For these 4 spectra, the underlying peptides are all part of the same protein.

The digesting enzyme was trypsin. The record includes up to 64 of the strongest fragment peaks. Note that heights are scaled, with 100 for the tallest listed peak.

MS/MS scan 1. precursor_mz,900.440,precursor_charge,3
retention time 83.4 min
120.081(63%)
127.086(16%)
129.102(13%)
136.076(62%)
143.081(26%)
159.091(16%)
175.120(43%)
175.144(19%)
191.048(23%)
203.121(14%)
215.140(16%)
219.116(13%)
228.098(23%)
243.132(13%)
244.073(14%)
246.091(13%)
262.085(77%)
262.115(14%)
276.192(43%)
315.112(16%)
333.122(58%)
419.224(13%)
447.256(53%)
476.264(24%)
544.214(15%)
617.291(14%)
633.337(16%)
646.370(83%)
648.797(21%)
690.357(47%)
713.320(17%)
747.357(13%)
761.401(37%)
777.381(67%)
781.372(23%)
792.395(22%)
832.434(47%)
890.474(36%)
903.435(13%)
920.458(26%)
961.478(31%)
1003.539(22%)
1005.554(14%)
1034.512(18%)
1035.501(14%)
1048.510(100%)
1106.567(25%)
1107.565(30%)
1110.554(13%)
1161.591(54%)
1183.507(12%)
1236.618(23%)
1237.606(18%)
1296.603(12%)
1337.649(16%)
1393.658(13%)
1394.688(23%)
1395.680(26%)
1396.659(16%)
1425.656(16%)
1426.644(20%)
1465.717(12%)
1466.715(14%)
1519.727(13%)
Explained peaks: {"1048.510": "y(10)", "646.370": "y(6)", "120.081": "imm(F)", "1161.591": "y(11)", "832.434": "y(8)", "175.120": "y(1)", "761.401": "y(7)", "961.478": "y(9)", "920.458": "b(8)", "476.264": "y(4)", "792.395": "b(7)", "648.797": "b(11)++", "1034.512": "b(9)", "713.320": "b(12)++", "1425.656": "b(12)", "215.140": "a(2)", "243.132": "b(2)", "903.435": "b(8)-NH3", "1296.603": "b(11)"}
Candidates, best first:
1. IENHQGIQNFDEILSEADGIMVAR: 99%

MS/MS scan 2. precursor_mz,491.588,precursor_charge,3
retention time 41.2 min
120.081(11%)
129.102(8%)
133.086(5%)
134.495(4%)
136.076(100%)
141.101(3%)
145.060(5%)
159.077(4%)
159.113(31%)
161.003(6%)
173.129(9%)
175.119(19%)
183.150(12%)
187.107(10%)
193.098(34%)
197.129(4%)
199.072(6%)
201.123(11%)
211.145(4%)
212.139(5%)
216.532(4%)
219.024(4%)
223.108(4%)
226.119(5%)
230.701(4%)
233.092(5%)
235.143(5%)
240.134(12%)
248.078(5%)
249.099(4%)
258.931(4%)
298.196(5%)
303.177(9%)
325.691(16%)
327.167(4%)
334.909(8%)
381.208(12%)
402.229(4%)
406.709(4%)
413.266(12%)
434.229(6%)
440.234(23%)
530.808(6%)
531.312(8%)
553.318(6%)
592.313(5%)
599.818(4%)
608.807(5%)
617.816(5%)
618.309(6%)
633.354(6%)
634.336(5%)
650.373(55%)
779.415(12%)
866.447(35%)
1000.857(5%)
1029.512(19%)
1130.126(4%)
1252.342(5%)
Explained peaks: {"136.076": "imm(Y)", "650.373": "y(5)", "866.447": "y(7)", "159.113": "internal SV-CO", "440.234": "y(3)", "175.119": "y(1)", "1029.512": "y(8)", "325.691": "y(5)++", "240.134": "b(3)-H2O", "381.208": "y(6)-H2O++", "779.415": "y(6)", "183.150": "internal PI-CO", "201.123": "internal SL", "187.107": "internal SV", "173.129": "internal SL-CO", "303.177": "y(2)", "553.318": "y(4)", "145.060": "b(2)", "327.167": "b(4)-H2O", "211.145": "internal PI"}
Candidates, best first:
1. GSLSVYSEPIHQR: 99%

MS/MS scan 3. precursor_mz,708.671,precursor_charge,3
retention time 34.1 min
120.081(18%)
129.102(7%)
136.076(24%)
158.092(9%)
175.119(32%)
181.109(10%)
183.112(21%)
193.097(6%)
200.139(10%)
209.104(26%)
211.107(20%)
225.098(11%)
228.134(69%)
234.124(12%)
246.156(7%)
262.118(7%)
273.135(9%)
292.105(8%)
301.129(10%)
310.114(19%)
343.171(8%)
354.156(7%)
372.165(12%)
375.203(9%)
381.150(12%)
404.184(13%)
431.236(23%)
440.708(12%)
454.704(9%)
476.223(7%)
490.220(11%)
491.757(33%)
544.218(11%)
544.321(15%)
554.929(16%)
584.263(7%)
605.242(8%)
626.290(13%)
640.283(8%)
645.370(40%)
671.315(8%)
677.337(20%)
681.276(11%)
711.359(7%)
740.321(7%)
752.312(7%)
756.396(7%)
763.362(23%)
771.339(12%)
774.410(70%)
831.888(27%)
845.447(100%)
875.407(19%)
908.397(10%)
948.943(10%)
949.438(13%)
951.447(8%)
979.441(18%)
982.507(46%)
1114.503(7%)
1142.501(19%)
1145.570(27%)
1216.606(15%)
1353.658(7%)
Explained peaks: {"845.447": "y(8)", "774.410": "y(7)", "228.134": "b(2)", "982.507": "y(9)", "645.370": "y(6)", "491.757": "y(9)++", "175.119": "y(1)", "831.888": "y(15)++", "1145.570": "y(10)", "209.104": "internal HA", "136.076": "imm(Y)", "431.236": "y(4)", "763.362": "y(14)++", "677.337": "y(12)++", "211.107": "b(2)-NH3", "310.114": "internal HGD", "1142.501": "b(10)", "875.407": "y(16)++", "120.081": "imm(F)", "979.441": "b(9)", "1216.606": "y(11)", "544.321": "y(5)", "949.438": "y(17)++ iso1", "372.165": "internal FSH", "234.124": "internal NF-CO", "381.150": "internal GDHA", "771.339": "b(7)", "225.098": "internal SH", "490.220": "b(9)++", "181.109": "internal HA-CO", "948.943": "y(17)++", "200.139": "a(2)", "301.129": "internal YH", "908.397": "b(8)", "454.704": "b(8)++", "273.135": "internal YH-CO", "158.092": "y(1)-NH3", "375.203": "b(3)", "951.447": "a(9)", "640.283": "b(11)++", "343.171": "y(3)-NH3", "354.156": "internal FSH-H2O", "246.156": "y(2)", "1353.658": "y(12)", "756.396": "y(7)-H2O", "262.118": "internal NF", "740.321": "b(13)++", "1114.503": "a(10)"}
Candidates, best first:
1. LNFSHGDHAYHAETIANAR: 99%

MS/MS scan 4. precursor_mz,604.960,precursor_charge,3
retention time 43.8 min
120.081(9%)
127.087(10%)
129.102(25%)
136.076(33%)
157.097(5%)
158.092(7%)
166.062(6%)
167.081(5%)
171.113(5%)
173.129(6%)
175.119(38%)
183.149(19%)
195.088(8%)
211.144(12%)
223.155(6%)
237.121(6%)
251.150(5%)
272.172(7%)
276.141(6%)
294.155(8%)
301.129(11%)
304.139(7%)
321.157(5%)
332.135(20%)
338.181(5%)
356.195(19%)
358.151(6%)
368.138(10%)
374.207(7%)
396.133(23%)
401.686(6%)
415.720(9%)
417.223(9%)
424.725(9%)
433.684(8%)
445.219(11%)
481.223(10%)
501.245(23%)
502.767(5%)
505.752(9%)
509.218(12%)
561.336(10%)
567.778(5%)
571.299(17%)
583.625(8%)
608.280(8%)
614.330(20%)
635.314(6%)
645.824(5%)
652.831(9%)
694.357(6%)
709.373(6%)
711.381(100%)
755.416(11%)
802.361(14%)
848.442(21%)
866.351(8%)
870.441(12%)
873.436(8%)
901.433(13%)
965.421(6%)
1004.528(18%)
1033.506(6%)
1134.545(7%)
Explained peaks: {"711.381": "y(5)", "175.119": "y(1)", "136.076": "imm(Y)", "129.102": "internal GV-CO", "396.133": "b(3)", "501.245": "y(3)", "848.442": "y(6)", "332.135": "b(3)-CH4SO", "614.330": "y(4)", "356.195": "y(5)++", "183.149": "internal PL-CO", "1004.528": "y(8)", "571.299": "y(9)++", "802.361": "b(7)-CH4SO", "901.433": "b(8)-CH4SO", "509.218": "b(4)", "211.144": "internal PL", "445.219": "b(4)-CH4SO", "301.129": "internal YH", "481.223": "a(4)", "368.138": "a(3)", "424.725": "y(6)++", "652.831": "y(10)++", "433.684": "b(7)++", "294.155": "internal HGV", "583.625": "parent-CH4SO+++", "195.088": "internal HG", "608.280": "b(5)-CH4SO", "158.092": "y(1)-NH3", "374.207": "internal PLY", "694.357": "y(5)-NH3", "965.421": "b(8)", "358.151": "internal YHG", "223.155": "internal HL-CO", "709.373": "y(11)++", "157.097": "internal GV", "502.767": "y(8)++", "251.150": "internal HL", "338.181": "y(2)", "321.157": "y(2)-NH3"}
Candidates, best first:
1. [Gln->pyro-Glu]-QM[Oxidation]HLYHGVHPLYYR: 99%

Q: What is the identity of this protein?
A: Pyruvate kinase (PTSG_00497, F2TWM6, Salpingoeca rosetta).

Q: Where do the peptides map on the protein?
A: GSLSVYSEPIHQR (30-42), LNFSHGDHAYHAETIANAR (73-91), IENHQGIQNFDEILSEADGIMVAR (268-291), QMHLYHGVHPLYYR (459-472).

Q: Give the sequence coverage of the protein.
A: Covered: 70 of 528 residues = 13%.